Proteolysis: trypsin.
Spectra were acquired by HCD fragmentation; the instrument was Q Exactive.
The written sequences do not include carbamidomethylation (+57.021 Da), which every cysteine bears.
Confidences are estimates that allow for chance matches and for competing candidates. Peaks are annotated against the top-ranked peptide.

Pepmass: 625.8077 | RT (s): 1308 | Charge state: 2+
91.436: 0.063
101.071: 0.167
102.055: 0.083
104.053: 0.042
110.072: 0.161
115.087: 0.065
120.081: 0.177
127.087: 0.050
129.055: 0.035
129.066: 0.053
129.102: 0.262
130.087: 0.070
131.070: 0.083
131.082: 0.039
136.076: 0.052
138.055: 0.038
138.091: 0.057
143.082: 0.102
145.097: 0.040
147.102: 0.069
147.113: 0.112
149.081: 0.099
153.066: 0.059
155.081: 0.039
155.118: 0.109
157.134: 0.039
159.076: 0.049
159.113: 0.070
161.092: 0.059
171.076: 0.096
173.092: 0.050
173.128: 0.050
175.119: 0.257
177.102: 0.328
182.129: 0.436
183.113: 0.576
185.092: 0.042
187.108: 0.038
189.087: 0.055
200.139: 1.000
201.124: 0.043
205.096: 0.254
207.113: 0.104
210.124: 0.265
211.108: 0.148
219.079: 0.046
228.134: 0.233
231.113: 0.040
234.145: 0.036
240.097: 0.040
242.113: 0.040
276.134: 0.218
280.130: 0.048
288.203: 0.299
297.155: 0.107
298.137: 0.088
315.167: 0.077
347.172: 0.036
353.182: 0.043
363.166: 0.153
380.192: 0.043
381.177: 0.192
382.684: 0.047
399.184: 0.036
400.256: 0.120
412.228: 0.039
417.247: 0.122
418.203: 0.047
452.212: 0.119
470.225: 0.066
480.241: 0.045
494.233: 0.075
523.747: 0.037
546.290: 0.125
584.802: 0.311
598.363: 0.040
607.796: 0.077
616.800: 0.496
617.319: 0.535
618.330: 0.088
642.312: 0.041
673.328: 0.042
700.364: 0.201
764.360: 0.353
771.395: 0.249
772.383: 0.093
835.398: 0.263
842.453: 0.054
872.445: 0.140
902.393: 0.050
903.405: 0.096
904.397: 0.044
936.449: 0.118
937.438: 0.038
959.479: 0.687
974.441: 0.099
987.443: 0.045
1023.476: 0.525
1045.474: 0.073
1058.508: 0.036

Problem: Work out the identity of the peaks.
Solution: y(1) +R at 175.119, y(2) +I at 288.203, y(3) +E at 417.247, y(4) +E at 546.290, y(6) +M[Oxidation]A at 764.360, y(6)++ at 382.684, y(7) +A at 835.398, y(7)++ at 418.203, y(8) +T at 936.449, y(9) +S at 1023.476, b(2) +QV at 228.134, b(3) +S at 315.167, y(6)-CH4SO at 700.364, y(7)-CH4SO at 771.395, y(8)-CH4SO at 872.445, y(9)-CH4SO at 959.479, b(2)-H2O at 210.124, b(2)-NH3 at 211.108, b(3)-H2O at 297.155, b(3)-NH3 at 298.137, b(4)-NH3 at 399.184, b(5)-NH3 at 470.225, a(1) at 101.071, a(2) at 200.139, p-H2O++ at 616.800, int(TA-CO) at 145.097, int(TA-H2O) at 155.081, int(VS-CO) at 159.113, int(ST-CO) at 161.092, int(ST-H2O) at 171.076, int(TA) at 173.092, int(VS) at 187.108, int(ST) at 189.087, int(AM[Oxidation]) at 219.079, imm E at 102.055, imm M at 104.053

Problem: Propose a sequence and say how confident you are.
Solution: {"QVSTAM[Oxidation]AEEIR": "99%"}

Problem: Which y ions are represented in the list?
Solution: y1, y2, y3, y4, y6, y7, y8 and y9.

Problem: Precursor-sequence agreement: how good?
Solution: Using the theoretical m/z of 625.8059, one obtains an error of +2.9 ppm.

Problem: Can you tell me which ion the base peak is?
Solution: The peak at m/z 200.139 is the ion a(2), which here means the first 2 residues (QV), charge 1+, minus CO.

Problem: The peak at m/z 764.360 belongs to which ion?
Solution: The ion at m/z 764.360 is y(6), corresponding to the last 6 residues (MAEEIR), charge 1+.